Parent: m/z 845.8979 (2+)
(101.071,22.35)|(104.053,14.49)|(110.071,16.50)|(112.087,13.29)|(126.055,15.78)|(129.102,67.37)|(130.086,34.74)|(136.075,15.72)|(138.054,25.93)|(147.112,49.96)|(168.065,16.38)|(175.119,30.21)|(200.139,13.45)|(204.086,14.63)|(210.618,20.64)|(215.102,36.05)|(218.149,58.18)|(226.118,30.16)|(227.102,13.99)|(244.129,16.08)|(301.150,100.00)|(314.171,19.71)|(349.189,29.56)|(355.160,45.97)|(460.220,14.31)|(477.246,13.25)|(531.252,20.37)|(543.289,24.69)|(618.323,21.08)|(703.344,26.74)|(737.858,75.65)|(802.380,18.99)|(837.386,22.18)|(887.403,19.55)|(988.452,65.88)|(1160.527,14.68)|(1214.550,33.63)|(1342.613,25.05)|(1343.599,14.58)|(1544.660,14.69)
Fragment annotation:
y1 +K	147.112
y2 +A	218.149
y3 +M	349.189
y4 +Q	477.246
y6 +PE	703.344
y10	1160.527
y13++ +GTR	737.858
b5	531.252
b8 +PQM	887.403
b9 +T	988.452
b11 +PE	1214.550
b12 +Q	1342.613
b14 +MA	1544.660
y1-H2O	129.102
y1-NH3	130.086
y2-H2O	200.139
y4-NH3	460.220
prec-NH3++	837.386
PQ internal	226.118
PE internal	227.102
PEQ internal	355.160
imm(Q)	101.071
imm(M)	104.053
imm(R-NH3)	112.087
Sequence: TN(deam)GTRPQMTPEQMAK - 0.98
Modifications: deamidation on N2; Molecular formula: C68H115N21O25S2; Calculated monoisotopic mass: 1689.7814 Da; Error: -0.1 ppm; Matched intensity: 65%; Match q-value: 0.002; Protein match: Unconventional myosin-VI (Myo6, V9GX76); Protein positions: 1046-1060; Species: Mus musculus; Neutral mass: 1689.781 Da; Residues the ladder does not order: T1-N2, G3-R5, P6-M8, P10-E11

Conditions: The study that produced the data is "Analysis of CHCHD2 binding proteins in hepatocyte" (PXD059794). The specimen is from Mus musculus. The study seeks proteins that bind CHCHD2 in liver cells. Human CHCHD2 was overexpressed in primary mouse hepatocytes by adenovirus, and lysates were immunoprecipitated with an anti-CHCHD2 antibody or with rabbit IgG as a control. Bound proteins were identified by proteomics. The sample: material: primary hepatocytes; genotype: overexpression of human CHCHD2 (adenovirus); extract: co-immunoprecipitation eluate. Digestion enzyme: trypsin. Tandem mass spectra were obtained on Q Exactive HF.